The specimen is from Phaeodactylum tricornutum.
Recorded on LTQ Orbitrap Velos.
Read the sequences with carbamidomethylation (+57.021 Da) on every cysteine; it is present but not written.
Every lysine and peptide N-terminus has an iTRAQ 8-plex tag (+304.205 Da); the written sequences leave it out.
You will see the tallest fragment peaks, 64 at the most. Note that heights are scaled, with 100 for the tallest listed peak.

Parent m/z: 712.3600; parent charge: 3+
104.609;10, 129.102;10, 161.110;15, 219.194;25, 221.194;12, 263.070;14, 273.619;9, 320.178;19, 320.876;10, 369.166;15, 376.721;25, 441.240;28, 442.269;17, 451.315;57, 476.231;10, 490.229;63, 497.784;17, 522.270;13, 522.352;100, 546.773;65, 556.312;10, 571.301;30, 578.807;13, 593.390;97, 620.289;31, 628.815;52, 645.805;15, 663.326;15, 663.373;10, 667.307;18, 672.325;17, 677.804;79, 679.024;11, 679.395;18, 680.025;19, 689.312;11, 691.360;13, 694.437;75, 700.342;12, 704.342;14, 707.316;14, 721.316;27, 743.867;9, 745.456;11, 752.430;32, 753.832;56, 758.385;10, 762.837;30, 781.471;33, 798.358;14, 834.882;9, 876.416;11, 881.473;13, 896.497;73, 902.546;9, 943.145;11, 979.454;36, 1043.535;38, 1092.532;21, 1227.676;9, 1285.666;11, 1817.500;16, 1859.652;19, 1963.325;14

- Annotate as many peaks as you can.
  263.070 (int(M(+15.99)D)); 320.178 (b3-H3PO4(2+)); 369.166 (b3(2+)); 376.721 (b4-H3PO4(2+)); 441.240 (b5-H3PO4(2+)); 442.269 (b1); 451.315 (y1); 490.229 (b5(2+)); 497.784 (b6-H3PO4(2+)); 522.270 (y7(2+)); 522.352 (y2); 546.773 (b6(2+)); 556.312 (b2); 571.301 (b7-H3PO4(2+)); 578.807 (y8(2+)); 593.390 (y3); 620.289 (b7(2+)); 628.815 (b8-H3PO4(2+)); 672.325 (b9-H3PO4(2+)); 677.804 (b8(2+)); 691.360 (y10-NH3(2+)); 694.437 (y4); 721.316 (b9(2+)); 752.430 (b4-H3PO4); 762.837 (b10-H2O(2+)); 781.471 (y5); 798.358 (b11-H2O(2+)); 881.473 (b5-H3PO4); 896.497 (y6); 979.454 (b5); 1043.535 (y7); 1092.532 (b6); 1285.666 (y9)

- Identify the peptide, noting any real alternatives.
  HNT(+79.97)IELM(+15.99)DSTAAK (very strong)

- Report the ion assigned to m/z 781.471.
  The peak at m/z 781.471 is the ion y5, which here means the last 5 residues (STAAK), charge 1+.

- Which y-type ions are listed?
  y1, y2, y3, y4, y5, y6, y7, y8 and y9.

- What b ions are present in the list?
  b1, b2, b3, b5, b6, b7, b8 and b9.

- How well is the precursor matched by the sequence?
  Calculation gives m/z 712.3603, hence an error of -0.4 ppm.